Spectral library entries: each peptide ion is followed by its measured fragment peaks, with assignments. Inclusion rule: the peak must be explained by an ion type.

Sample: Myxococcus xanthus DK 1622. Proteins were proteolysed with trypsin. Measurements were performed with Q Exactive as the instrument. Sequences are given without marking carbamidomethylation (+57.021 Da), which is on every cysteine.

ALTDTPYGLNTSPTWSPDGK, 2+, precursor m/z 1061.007
147.112 = 4% y1
157.133 = 32% a2
185.128 = 39% b2
199.071 = 5% int(TD-H2O)
204.134 = 43% y2
213.086 = 4% int(PD)
215.139 = 5% int(LT)
217.082 = 35% int(TD)
233.129 = 21% int(PY-CO)
261.123 = 13% int(PY)
270.109 = 10% int(PDG)
286.176 = 19% b3
300.120 = 22% int(SPD)
318.127 = 42% int(TDT)
319.160 = 11% y3
383.192 = 8% b4-H2O
398.203 = 12% y4-H2O
401.203 = 13% b4
416.214 = 98% y4
474.259 = 5% a5
484.238 = 30% b5-H2O
502.251 = 39% b5
503.246 = 100% y5
545.269 = 10% int(PYGLN)
646.318 = 9% int(PYGLNT)
689.329 = 20% y6
790.371 = 4% y7
801.380 = 20% b8-H2O
810.389 = 35% y15++
819.387 = 5% b8
869.417 = 9% y8-H2O
887.427 = 88% y8
914.459 = 10% b9-H2O
932.471 = 11% b9
974.455 = 33% y9
1075.502 = 20% y10
1172.524 = 10% y11-NH3
1189.547 = 49% y11
1302.622 = 15% y12
1359.651 = 50% y13
1522.726 = 16% y14
1601.760 = 9% b15-NH3
1602.743 = 14% y15-NH3
1619.771 = 99% y15
Match probability: 99%